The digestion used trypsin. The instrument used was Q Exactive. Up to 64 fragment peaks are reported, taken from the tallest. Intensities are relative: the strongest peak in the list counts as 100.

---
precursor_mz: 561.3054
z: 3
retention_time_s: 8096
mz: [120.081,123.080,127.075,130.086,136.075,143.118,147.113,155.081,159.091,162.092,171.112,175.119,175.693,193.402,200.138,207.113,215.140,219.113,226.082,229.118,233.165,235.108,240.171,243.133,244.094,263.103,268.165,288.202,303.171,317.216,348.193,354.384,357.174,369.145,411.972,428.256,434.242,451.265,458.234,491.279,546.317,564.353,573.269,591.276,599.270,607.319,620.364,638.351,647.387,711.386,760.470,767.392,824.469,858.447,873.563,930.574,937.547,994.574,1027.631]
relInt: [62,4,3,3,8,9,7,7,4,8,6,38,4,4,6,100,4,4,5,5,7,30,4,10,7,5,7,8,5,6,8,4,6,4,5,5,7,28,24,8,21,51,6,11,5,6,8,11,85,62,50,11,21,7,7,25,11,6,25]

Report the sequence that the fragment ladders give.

A neutral mass of 1680.894 Da follows from the precursor at m/z 561.3054 with charge 3+.

y ions, from the C-terminus, starting at water plus a proton (19.018):
y1 175.119: +156.101 = R
y2 288.202: +113.083 = L/I
y3 451.265: +163.063 = Y
y4 564.353: +113.088 = L/I
y5 711.386: +147.033 = M(+15.99)
y6 824.469: +113.083 = L/I
y7 937.547: +113.078 = L/I
y8 994.574: +57.027 = G
From the last y ion to the whole peptide (MH+): 687.33 = an open gap

b fragments, read from the N-terminus, starting with one proton (1.007):
b2 235.108: +234.101 = a gap that may be A + Y, or F + S, or H + P (this step gives no order)
b3 348.193: +113.085 = L/I
b5 591.276: +243.083 = a gap that may be D + Q, or E + N, or G + W (this step gives no order)

Across the two ladders, b 591.276 to the complement of y 994.574: 97.06 = P

From these steps alone: [gap 234.101]L[gap 243.083]PGLLM[+15.9949]LYLR. I and L are not distinguished.

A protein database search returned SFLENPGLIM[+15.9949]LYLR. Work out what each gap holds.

The gap of 234.101 is SF, calculated 234.100.
The gap of 243.083 is EN, calculated 243.086.
Total: 1680.891 Da calculated, 1680.894 Da from the precursor.

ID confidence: 99%
Ion assignments: 120.081 is immonium F; 136.075 is immonium Y; 143.118 is internal GL-28; 155.081 is internal PG; 171.112 is internal GL; 175.119 is y1; 207.113 is a2; 215.140 is internal LE-28; 226.082 is internal EN-18; 235.108 is b2; 243.133 is internal LE; 244.094 is internal EN; 268.165 is internal PGL; 288.202 is y2; 348.193 is b3; 357.174 is internal LEN; 434.242 is y3-17; 451.265 is y3; 546.317 is y9^2; 564.353 is y4; 573.269 is b5-18; 591.276 is b5; 647.387 is y5-64; 711.386 is y5; 760.470 is y6-64; 824.469 is y6; 930.574 is y8-64; 937.547 is y7; 994.574 is y8; 1027.631 is y9-64